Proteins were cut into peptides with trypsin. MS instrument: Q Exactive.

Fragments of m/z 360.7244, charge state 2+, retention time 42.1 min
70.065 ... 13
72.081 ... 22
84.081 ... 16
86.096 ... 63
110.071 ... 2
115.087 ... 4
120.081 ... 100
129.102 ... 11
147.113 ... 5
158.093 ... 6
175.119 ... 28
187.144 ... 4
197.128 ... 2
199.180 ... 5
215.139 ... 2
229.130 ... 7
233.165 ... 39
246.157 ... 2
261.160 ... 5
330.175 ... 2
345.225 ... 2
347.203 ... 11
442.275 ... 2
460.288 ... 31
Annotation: 120.081 -> F immonium; 72.081 -> V immonium; 84.081 -> K-NH3 immonium; 129.102 -> y1-H2O; 261.160 -> y5²⁺; 147.113 -> y1
Suggested sequence: KAVAFGK
Reliability: fairly confident
Formula: C34H57N9O8; Calculated monoisotopic mass: 719.4330 Da; Precursor error: +1.7 ppm; Explained intensity: 41%; Backbone bonds with an ion: 2 of 6; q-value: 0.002; Neutral mass: 719.434 Da; Stretches of unproven order: K1-A2, V3-G6